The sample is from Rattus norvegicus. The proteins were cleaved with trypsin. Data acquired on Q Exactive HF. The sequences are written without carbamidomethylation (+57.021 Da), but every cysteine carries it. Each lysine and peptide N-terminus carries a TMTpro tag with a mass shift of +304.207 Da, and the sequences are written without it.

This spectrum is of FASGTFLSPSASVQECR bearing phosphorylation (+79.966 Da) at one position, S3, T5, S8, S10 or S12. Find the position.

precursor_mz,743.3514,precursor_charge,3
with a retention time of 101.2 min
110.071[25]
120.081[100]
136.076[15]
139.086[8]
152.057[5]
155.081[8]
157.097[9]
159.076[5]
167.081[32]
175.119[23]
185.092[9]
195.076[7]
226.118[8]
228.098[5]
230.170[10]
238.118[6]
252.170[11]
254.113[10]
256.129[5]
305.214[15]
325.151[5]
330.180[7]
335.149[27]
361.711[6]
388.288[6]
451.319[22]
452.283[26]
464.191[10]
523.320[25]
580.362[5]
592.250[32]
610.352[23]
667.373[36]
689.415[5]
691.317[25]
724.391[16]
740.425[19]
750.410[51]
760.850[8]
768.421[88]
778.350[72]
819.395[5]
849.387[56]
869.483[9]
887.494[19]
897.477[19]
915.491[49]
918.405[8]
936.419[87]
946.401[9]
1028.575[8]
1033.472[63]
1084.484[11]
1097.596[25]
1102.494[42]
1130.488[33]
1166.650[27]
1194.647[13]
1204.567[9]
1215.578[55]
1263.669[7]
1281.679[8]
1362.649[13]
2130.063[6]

When tested against y(8) at 936.419 and y(9) at 1033.472, the placement at S8 holds and the placement at S10 does not. Modification at S8 explains b(5) at 768.421, b(6) at 915.491 and b(7) at 1028.575; modification at T5 does not. The site that agrees with y(6) at 778.350, y(8) at 936.419 and y(9) at 1033.472 is S8 and not S12. The location is S8: FASGTFLS(+79.97)PSASVQECR.

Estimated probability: 0.99
Marked peaks:
| m/z | ion |
|---|---|
| 120.081 | imm. F |
| 157.097 | internal PS-CO |
| 159.076 | internal AS |
| 167.081 | internal PS-H2O |
| 175.119 | y(1) |
| 185.092 | internal PS |
| 238.118 | internal PSA-H2O |
| 256.129 | internal PSA |
| 305.214 | whole tag |
| 335.149 | y(2) |
| 452.283 | b(1) |
| 464.191 | y(3) |
| 523.320 | b(2) |
| 592.250 | y(4) |
| 610.352 | b(3) |
| 667.373 | b(4) |
| 691.317 | y(5) |
| 740.425 | a(5) |
| 750.410 | b(5)-H2O |
| 768.421 | b(5) |
| 778.350 | y(6) |
| 849.387 | y(7) |
| 887.494 | a(6) |
| 897.477 | b(6)-H2O |
| 915.491 | b(6) |
| 918.405 | y(8)-H2O |
| 936.419 | y(8) |
| 1028.575 | b(7) |
| 1033.472 | y(9) |
| 1097.596 | b(8)-H3PO4 |
| 1102.494 | y(10)-H3PO4 |
| 1194.647 | b(9)-H3PO4 |
| 1215.578 | y(11)-H3PO4 |
| 1281.679 | b(10)-H3PO4 |
| 1362.649 | y(12)-H3PO4 |